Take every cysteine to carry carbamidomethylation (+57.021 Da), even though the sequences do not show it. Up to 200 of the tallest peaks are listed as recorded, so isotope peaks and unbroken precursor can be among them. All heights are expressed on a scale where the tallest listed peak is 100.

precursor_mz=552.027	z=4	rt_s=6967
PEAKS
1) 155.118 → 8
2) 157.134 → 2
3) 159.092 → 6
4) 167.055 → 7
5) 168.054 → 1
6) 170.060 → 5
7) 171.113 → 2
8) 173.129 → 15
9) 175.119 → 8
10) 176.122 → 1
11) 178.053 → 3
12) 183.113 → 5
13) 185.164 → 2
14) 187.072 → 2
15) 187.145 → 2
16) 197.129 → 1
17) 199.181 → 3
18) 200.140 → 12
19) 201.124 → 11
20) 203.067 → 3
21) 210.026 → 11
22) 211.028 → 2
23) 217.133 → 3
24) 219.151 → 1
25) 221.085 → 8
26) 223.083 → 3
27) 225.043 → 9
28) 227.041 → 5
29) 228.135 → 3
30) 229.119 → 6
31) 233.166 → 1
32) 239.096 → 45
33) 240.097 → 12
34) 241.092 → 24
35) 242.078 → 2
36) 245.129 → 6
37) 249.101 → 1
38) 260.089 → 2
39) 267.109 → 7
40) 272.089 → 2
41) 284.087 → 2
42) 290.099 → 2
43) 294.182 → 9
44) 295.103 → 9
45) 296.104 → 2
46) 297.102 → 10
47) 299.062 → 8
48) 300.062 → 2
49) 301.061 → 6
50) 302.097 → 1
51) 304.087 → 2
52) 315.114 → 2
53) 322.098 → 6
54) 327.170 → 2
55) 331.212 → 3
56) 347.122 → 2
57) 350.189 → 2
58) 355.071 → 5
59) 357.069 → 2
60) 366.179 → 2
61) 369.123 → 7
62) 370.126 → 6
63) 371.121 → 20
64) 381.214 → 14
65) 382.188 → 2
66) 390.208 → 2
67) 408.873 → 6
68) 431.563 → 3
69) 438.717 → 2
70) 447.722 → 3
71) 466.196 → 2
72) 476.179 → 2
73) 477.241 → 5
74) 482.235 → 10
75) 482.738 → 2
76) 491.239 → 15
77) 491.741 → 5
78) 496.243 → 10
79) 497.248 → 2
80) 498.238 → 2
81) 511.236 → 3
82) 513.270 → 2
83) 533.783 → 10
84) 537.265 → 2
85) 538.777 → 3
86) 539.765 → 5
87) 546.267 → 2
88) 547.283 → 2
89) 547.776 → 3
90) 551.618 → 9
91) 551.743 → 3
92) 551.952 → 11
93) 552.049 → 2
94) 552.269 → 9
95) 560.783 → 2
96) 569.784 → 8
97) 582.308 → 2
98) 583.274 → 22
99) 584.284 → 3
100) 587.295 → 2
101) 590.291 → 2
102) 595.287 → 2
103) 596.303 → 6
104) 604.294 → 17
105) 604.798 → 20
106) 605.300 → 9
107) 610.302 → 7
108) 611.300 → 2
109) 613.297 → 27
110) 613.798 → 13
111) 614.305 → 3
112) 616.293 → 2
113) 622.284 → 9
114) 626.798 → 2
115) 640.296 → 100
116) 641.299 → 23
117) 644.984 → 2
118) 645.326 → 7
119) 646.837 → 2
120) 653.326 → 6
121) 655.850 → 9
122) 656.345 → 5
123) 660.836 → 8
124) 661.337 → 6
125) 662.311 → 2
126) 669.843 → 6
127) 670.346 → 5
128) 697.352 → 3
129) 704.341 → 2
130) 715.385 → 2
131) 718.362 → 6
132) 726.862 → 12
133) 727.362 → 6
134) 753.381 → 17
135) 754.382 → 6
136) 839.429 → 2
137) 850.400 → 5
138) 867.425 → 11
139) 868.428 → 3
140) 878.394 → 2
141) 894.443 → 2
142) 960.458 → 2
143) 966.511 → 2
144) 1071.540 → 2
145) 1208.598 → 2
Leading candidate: FPHEVKVEGDSINIGSDSFK 0.99
Modifications: none
Formula: C98H149N25O33
Share of listed intensity explained: 51%
Bond coverage: 14 of 19
Neutral mass: 2204.079 Da
Annotated peaks: y2 (294.182), y3 (381.214), y4 (496.243), y5 (583.274), y6 (640.296), y7 (753.381), y8 (867.425), b2 (245.129), b3 (382.188), b4 (511.236), b5 (610.302), b8 (966.511), b10²⁺ (569.784), b11²⁺ (613.297), b12²⁺ (669.843), b13²⁺ (726.862), y6-H2O (622.284), y8-NH3 (850.400), y16-NH3²⁺ (839.429), b10-H2O²⁺ (560.783), b11-H2O²⁺ (604.294), b12-H2O²⁺ (660.836), a2 (217.133), a5 (582.308), prec-NH3⁴⁺ (547.776), IG internal (171.113), SI-CO internal (173.129), SI-H2O internal (183.113), EG internal (187.072), IN-CO internal (200.140), SI internal (201.124), DS internal (203.067), IN internal (228.135), EV internal (229.119), GDS-H2O internal (242.078), HE-H2O internal (249.101), GDS internal (260.089), HE internal (267.109), SDS-H2O internal (272.089), SDS internal (290.099), GSDS internal (347.122), HEV internal (366.179), y4 13C (497.248), b11-H2O²⁺ 13C (604.798), b11-H2O²⁺ 13C2 (605.300), b5 13C (611.300), b11²⁺ 13C (613.798), b11²⁺ 13C2 (614.305), y6 13C (641.299), b12-H2O²⁺ 13C (661.337), b12²⁺ 13C (670.346), b13²⁺ 13C (727.362), y7 13C (754.382), y8 13C (868.428)

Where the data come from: The digest was prepared with trypsin. Instrument: Q Exactive.